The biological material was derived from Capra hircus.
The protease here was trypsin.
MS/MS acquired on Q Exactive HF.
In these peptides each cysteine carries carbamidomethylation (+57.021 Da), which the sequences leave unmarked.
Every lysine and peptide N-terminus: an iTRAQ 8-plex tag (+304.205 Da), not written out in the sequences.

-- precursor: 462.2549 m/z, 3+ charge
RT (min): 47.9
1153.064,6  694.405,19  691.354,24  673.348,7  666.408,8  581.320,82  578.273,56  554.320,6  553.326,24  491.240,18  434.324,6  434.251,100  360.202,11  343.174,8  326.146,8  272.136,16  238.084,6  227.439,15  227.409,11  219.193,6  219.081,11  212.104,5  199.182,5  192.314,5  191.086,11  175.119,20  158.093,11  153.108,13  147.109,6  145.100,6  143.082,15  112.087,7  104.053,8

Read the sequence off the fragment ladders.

A neutral mass of 1383.743 Da follows from the precursor at m/z 462.2549 with charge 3+.

From a start of water plus a proton (19.018), the y ions read from the C-terminal end:
y1 175.119: +156.101 = R
y3 360.202: +185.083 = perhaps A + N, or G + Q (order unknown)
y4 491.240: +131.038 = M
y5 578.273: +87.033 = S
y6 691.354: +113.081 = L/I
How far from the last y ion to MH+? 693.40 = residues not identified by this step

b ions read from the N-terminal end; the starting point is a proton (1.007):
b1 434.251: +433.244 = E with the terminal +304.21
b2 581.320: +147.069 = F
b3 694.405: +113.085 = L/I

These steps get as far as EFLLSM[185.083 Da]R, leaving the gaps open. Read L as L or I.

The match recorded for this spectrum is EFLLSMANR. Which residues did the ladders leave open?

AN weighs 185.080, for the gap of 185.083.
Its calculated mass is 1383.749 Da, and the precursor gives 1383.743.

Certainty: 0.99
Fragment matches: 104.053 = imm(M), 112.087 = imm(R-NH3), 158.093 = y1-NH3, 175.119 = y1, 191.086 = internal SM-CO, 219.081 = internal SM, 272.136 = y2-NH3, 343.174 = y3-NH3, 360.202 = y3, 434.251 = b1, 491.240 = y4, 553.326 = a2, 578.273 = y5, 581.320 = b2, 666.408 = a3, 673.348 = y6-H2O, 691.354 = y6, 694.405 = b3